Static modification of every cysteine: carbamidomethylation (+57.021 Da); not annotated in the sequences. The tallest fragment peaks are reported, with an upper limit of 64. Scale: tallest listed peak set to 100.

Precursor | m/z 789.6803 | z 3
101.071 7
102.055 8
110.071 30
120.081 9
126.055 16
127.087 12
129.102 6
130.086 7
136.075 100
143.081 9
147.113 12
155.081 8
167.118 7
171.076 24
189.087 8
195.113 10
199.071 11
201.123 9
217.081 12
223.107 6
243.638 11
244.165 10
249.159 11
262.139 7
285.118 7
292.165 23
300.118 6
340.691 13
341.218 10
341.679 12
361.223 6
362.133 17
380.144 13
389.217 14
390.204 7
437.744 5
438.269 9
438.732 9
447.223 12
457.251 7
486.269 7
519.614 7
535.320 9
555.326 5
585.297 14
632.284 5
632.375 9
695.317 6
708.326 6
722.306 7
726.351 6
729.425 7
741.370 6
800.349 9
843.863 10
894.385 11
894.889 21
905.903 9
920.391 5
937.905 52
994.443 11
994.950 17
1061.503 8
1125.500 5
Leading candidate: ESYISTSSSYHPSM(+15.99)VGSTTSDK [probable]
Mods: oxidation on M14
Chemical formula: C98H151N25O41S
Precursor error: -1.2 ppm
Explained intensity: 52%
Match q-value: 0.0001
From protein: Major antigen (Bma-lfi-1.2, A0A4E9EQ38)
Location: 2110-2131
Protein's organism: Brugia malayi
Order not fixed by the main ion series: E1-S2, S8-H11, P12-V15, G16-S20
Assigned peaks:
147.113 y1+
262.139 y2+
695.317 y7+
1125.500 y11+
800.349 y15++
843.863 y16++
894.385 y17++
937.905 y18++
994.443 y19++
217.081 b2+
380.144 b3+
129.102 y1-H2O+
130.086 y1-NH3+
1061.503 y11-CH4SO+
905.903 y18-CH4SO++
199.071 b2-H2O+
362.133 b3-H2O+
102.055 a1+
189.087 a2+
201.123 IS internal
110.071 imm. H
136.075 imm. Y
894.889 y17++ isotope
994.950 y19++ isotope

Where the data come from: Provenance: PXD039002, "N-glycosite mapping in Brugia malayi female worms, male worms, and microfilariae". Organism(s): Brugia malayi. Experimental condition: material: whole worms; time: adult male; treatment: PNGase F deglycosylation in 18O water; extract: total tryptic peptides (no enrichment). The digesting enzyme was trypsin. The mass spectrometer used for acquisition was Q Exactive.